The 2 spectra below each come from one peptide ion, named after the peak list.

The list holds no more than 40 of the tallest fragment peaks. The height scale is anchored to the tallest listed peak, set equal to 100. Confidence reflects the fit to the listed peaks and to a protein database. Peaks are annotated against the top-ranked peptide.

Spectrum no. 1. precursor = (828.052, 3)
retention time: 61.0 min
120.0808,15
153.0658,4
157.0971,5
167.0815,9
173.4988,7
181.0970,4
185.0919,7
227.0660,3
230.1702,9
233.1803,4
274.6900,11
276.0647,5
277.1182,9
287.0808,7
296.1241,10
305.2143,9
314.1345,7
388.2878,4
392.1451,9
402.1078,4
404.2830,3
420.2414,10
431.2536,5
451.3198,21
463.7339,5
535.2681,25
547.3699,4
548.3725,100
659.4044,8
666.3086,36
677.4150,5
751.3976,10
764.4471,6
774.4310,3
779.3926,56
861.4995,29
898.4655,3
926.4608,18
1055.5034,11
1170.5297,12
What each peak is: 120.0808 (imm. F); 157.0971 (PS-CO internal); 167.0815 (PS-H2O internal); 185.0919 (PS internal); 274.6900 (y_2++); 276.0647 (DC(+57.02) internal); 277.1182 (FE internal); 296.1241 (PSE-H2O internal); 305.2143 (whole tag); 314.1345 (PSE internal); 392.1451 (FED internal); 420.2414 (b_1+); 431.2536 (y_5++); 451.3198 (y_1+); 535.2681 (b_2+); 548.3725 (y_2+); 659.4044 (y_3-H2O+); 666.3086 (b_3+); 677.4150 (y_3+); 751.3976 (a_4+); 764.4471 (y_4+); 779.3926 (b_4+); 861.4995 (y_5+); 898.4655 (a_5+); 926.4608 (b_5+); 1055.5034 (b_6+); 1170.5297 (b_7+)
Peptide call: (+304.21)-DDMIFEDC(+57.02)GSM(+15.99)PSEPK(+304.21)
Match confidence: secure, 99%
Protein match: Sodium/potassium-transporting ATPase subunit beta-1 (Atp1b1, P07340)
Protein positions: 119-134

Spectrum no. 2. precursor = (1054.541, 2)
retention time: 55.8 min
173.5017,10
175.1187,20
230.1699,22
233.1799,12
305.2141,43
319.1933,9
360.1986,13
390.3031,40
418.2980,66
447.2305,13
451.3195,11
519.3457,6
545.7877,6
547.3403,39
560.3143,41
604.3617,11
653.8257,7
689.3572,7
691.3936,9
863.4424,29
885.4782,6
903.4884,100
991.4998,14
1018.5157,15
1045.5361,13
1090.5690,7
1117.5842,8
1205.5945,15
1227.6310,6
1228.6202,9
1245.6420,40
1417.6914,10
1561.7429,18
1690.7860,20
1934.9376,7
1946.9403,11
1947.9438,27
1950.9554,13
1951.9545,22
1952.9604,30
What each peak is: 175.1187 (y_1+); 305.2141 (whole tag); 360.1986 (y_4+); 390.3031 (a_1+); 418.2980 (b_1+); 447.2305 (y_5+); 519.3457 (a_2+); 547.3403 (b_2+); 560.3143 (y_6+); 604.3617 (b_3+); 689.3572 (y_7+); 691.3936 (b_4+); 863.4424 (b_6+); 885.4782 (y_9-H2O+); 903.4884 (y_9+); 991.4998 (b_7+); 1018.5157 (y_10+); 1045.5361 (p-H2O++); 1090.5690 (b_8+); 1117.5842 (y_11+); 1205.5945 (b_9+); 1227.6310 (y_12-H2O+); 1228.6202 (y_12-NH3+); 1245.6420 (y_12+); 1417.6914 (y_14+); 1561.7429 (y_16+); 1690.7860 (y_17+)
Peptide call: (+304.21)-IEGSGDQVDTLELSGGAR
Match confidence: secure, 99%
Protein match: Dynamin-2 (Dnm2, P39052)
Protein positions: 344-361

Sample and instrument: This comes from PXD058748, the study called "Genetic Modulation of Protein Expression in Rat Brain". The sample originates from Rattus norvegicus. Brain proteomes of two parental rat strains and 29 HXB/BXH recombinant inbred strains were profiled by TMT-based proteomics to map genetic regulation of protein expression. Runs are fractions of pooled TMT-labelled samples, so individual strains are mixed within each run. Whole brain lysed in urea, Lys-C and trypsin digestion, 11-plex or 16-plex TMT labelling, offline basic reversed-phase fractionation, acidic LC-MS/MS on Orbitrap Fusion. The sample: material: whole brain. Digestion: trypsin. Which instrument and fragmentation? Orbitrap Fusion and HCD.